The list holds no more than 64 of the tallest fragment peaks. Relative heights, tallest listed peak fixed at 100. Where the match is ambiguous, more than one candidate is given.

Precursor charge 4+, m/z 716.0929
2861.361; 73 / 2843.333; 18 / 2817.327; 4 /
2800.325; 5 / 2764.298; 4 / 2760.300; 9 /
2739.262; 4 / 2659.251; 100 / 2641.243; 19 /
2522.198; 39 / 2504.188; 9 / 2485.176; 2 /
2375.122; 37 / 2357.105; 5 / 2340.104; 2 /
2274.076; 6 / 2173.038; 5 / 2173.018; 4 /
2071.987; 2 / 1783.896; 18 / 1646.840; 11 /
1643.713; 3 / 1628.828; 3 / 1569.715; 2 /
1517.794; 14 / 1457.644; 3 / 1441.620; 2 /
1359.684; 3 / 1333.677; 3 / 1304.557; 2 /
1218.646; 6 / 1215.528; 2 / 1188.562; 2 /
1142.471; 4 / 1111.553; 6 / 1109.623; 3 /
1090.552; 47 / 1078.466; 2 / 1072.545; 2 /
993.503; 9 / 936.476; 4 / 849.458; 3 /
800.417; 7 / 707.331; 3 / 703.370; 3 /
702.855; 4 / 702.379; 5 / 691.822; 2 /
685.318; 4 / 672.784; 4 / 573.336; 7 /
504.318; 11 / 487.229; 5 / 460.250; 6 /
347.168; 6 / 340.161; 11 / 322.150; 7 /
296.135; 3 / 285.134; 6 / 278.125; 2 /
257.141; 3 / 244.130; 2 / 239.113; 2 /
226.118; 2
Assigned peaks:
347.168	y3
460.250	y4
573.336	y5
702.379	y6
936.476	y8
993.503	y9
1090.552	y10
1218.646	y11
1333.677	y12
702.855	y13(2+)
1517.794	y14
1646.840	y15
1783.896	y16
2071.987	y18
2173.038	y19
2274.076	y20
2375.122	y21
2522.198	y22
2659.251	y23
2760.300	y24
340.161	b3
487.229	b4
1078.466	b9
1215.528	b10
672.784	b11(2+)
1457.644	b12
1643.713	b14
1072.545	y10-18
1628.828	y15-18
2357.105	y21-18
2504.188	y22-18
2641.243	y23-18
322.150	b3-18
2861.361	precursor
239.113	int. TH
244.130	int. DK
257.141	int. HF-28
285.134	int. HF
Plausible peptides:
#1 TTHFTTTC[Carbamidomethyl]QHELADKPGSFELLGDR [confident]
Molecular formula: C123H189N35O42S
Explained intensity: 82%
Bond coverage: 20 of 24
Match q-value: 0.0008
Protein: Protein OSCP1 (NEMVEDRAFT_v1g129196, A7SRX4)
Species: Nematostella vectensis
Order not fixed by the main ion series: C8-Q9, S18-F19, G23-R25

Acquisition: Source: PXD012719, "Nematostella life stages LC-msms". Origin (species): Nematostella vectensis. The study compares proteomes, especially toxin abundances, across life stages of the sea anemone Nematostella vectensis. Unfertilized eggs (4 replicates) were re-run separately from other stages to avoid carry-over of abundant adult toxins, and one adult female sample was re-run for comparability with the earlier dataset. The protein sample was treated with trypsin for digestion. The data come from Q Exactive. The software merged each recognised isotope cluster into one peak at charge 1.